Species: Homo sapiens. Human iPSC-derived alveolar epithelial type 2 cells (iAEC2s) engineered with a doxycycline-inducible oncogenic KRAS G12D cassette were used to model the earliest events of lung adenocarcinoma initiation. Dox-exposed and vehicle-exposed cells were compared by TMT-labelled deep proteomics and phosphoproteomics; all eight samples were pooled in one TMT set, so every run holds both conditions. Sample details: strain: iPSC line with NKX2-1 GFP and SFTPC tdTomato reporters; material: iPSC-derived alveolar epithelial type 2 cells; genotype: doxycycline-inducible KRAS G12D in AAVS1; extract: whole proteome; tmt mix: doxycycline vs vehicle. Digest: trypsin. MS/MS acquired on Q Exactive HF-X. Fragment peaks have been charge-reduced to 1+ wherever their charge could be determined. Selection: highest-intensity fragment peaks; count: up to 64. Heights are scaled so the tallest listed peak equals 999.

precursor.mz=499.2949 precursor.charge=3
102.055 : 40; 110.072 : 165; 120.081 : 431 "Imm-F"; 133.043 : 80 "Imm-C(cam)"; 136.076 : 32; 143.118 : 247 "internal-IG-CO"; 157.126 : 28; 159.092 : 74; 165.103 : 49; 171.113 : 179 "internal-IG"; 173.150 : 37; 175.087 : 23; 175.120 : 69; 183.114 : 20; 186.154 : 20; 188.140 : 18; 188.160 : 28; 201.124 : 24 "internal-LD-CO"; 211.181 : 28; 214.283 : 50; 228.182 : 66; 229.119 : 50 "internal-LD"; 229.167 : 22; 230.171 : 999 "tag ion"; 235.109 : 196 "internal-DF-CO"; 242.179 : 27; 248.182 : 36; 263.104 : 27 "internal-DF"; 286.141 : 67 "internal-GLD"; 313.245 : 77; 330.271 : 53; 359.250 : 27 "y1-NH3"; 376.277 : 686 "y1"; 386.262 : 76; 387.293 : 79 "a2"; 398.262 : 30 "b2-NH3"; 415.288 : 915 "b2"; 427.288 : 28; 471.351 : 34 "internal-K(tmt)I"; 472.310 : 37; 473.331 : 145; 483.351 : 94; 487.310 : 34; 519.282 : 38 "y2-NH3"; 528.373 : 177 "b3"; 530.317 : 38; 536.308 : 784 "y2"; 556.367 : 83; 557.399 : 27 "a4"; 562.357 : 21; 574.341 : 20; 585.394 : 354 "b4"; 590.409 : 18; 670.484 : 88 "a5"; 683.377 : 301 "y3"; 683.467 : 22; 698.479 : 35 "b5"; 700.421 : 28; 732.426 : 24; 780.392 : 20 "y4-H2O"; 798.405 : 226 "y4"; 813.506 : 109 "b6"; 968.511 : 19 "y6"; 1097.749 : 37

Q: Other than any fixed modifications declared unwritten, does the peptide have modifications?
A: Yes, it bears a TMT 6/10/11-plex tag on K2, carbamidomethylation on C8 and a TMT 6/10/11-plex tag on K9.

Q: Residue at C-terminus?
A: Lysine [K].

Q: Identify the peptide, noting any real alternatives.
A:
1. GK(tmt)IGLDFC(cam)K(tmt) (near certain)

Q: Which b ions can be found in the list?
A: b2, b3, b4, b5 and b6.

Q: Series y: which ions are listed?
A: y1, y2, y3, y4 and y6.

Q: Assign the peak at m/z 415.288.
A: The ion b2 accounts for m/z 415.288: the first 2 residues (GK), charge 1+.

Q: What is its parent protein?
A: ATP-dependent RNA helicase DDX3X (DDX3X, O00571), residues 334 to 342; it is shared, with other genes numbering 1.